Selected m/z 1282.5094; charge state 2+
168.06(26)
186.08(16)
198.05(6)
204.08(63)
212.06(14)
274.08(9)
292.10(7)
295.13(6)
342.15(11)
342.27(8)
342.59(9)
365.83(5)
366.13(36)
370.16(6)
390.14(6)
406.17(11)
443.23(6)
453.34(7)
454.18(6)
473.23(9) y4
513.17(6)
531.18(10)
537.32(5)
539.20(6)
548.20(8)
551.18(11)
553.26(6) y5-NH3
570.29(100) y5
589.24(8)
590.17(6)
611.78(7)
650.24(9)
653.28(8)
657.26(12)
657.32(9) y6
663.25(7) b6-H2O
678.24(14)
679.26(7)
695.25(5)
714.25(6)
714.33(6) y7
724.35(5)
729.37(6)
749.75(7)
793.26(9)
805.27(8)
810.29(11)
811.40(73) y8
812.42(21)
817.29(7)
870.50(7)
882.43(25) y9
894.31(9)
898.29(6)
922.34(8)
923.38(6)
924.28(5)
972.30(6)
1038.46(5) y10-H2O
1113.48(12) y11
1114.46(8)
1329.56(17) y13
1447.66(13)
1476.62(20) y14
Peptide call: TGTC(+57.02)NFDEYFSEGC(+71.04)APGSPPNSR (confidence 40%)
Neutral mass: 2563.004 Da

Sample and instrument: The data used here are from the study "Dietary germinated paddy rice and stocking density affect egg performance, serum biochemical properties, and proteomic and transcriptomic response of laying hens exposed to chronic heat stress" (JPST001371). Taxon: Gallus gallus. The sample: strain: Hy-line Brown; material: serum; heat stress: chronic cyclic 27-35 °C; method: nanoLC-MS/MS Q-TOF positive mode. Peptides were produced with trypsin as the protease.